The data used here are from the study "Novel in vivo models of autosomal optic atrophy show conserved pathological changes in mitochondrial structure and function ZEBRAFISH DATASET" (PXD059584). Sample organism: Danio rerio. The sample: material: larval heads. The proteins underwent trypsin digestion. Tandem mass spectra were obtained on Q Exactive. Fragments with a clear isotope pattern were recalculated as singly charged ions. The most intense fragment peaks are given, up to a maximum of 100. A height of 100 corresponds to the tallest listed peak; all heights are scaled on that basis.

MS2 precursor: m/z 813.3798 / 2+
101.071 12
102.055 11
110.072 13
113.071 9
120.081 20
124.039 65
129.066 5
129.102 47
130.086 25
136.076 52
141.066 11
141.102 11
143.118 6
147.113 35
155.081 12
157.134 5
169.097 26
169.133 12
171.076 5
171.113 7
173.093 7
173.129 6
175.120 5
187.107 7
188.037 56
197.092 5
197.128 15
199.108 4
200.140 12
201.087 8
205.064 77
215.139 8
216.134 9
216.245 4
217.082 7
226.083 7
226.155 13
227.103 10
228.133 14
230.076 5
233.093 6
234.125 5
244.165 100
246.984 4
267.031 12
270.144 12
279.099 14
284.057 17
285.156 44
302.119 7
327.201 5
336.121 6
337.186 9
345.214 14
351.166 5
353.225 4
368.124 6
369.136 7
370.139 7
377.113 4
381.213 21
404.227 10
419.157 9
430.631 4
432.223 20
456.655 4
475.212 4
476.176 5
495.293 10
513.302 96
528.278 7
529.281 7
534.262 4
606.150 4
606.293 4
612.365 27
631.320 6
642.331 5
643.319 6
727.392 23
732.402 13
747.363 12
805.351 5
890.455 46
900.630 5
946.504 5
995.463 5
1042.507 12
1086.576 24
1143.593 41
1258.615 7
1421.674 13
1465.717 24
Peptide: GM(ox)YDGPVYDVPATPK (near certain, 99%)
Modified residues: oxidation on M2; Monoisotopic mass: 1624.7443 Da; Error: +0.5 ppm; Protein match: Dihydropyrimidinase-related protein 1 (crmp1, A0A8M2B701); Location: 599-613; Order not fixed by the main ion series: G1-M2, P6-V7, P11-A12
Identified fragments: y1+ 147.113, y2+ 244.165, y3+ 345.214, y5+ 513.302, y6+ 612.365, y7+ 727.392, y8+ 890.455, y10+ 1086.576, y11+ 1143.593, y12+ 1258.615, y13+ 1421.674, b2+ 205.064, b3+ 368.124, y1-H2O+ 129.102, y1-NH3+ 130.086, y2-H2O+ 226.155, y3-H2O+ 327.201, y5-H2O+ 495.293, b2-CH4SO+ 141.066, b5-CH4SO+ 476.176, int. PA-CO 141.102, int. GP 155.081, int. PA 169.097, int. PV-CO 169.133, int. TP-CO 171.113, int. PV 197.128, int. TP 199.108, int. PAT 270.144, int. PVYD 475.212, immonium Y 136.076